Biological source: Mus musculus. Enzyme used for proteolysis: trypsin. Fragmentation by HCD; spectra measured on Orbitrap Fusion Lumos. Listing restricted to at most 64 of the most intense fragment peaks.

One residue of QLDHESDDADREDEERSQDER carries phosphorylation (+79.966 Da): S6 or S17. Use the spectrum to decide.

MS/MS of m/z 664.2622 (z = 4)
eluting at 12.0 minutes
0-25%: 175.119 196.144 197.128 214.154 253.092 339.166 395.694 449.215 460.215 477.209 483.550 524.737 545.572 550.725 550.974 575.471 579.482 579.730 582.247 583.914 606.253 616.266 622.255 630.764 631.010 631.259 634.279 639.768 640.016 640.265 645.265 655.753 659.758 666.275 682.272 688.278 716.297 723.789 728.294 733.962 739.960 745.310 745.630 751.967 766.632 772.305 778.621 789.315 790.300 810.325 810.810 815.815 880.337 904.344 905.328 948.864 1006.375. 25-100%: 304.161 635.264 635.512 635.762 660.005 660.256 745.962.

The modification is assigned to S6: QLDHES(ph)DDADREDEERSQDER. Fits S6, not S17: y7(2+) at 460.215, y13(3+) at 545.572 and y14(3+) at 583.914.

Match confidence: confident
Marked peaks: y1 (175.12) | a2 (214.15) | y2 (304.16) | b3-H2O (339.17) | y6(2+) (395.69) | y7(2+) (460.22) | b4-NH3 (477.21) | y11(3+) (483.55) | y8(2+) (524.74) | y13(3+) (545.57) | y9(2+) (582.25) | y14(3+) (583.91) | b5-NH3 (606.25) | y5-H2O (616.27) | y15(3+) (622.26) | y5 (634.28) | p-H3PO4(4+) (639.77) | p-H3PO4(4+) M+1 (640.02) | p-H3PO4(4+) M+2 (640.27) | p-H2O(4+) (659.76) | p-NH3(4+) (660.01) | p-NH3(4+) M+1 (660.26)